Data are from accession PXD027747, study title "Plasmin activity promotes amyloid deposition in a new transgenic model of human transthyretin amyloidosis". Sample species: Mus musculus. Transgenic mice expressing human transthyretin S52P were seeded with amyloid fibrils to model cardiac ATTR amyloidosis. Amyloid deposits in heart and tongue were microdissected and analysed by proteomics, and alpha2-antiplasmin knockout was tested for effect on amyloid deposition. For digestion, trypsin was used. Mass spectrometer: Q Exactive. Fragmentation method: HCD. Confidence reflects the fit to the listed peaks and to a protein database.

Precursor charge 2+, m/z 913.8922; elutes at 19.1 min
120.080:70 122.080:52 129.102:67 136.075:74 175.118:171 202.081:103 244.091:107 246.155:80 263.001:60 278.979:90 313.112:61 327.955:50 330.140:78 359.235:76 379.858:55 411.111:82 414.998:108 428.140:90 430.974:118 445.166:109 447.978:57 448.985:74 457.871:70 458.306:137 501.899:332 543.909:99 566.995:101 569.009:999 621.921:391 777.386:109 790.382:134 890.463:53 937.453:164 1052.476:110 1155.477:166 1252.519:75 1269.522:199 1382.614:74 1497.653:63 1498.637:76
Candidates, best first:
1. SNQDLNCDFCNDVLAR, probability 99%
Theoretical neutral mass: 1825.7723 Da; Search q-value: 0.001; Species: Mus musculus; Order taken from the database: S1-N2, C10-D12
Fragment matches:
* 120.080 = imm(F)
* 175.118 = y1
* 202.081 = b2
* 246.155 = y2
* 313.112 = b3-NH3
* 330.140 = b3
* 359.235 = y3
* 428.140 = b4-NH3
* 445.166 = b4
* 458.306 = y4
* 790.382 = y7
* 937.453 = y8
* 1052.476 = y9
* 1155.477 = y10
* 1269.522 = y11
* 1382.614 = y12
* 1497.653 = y13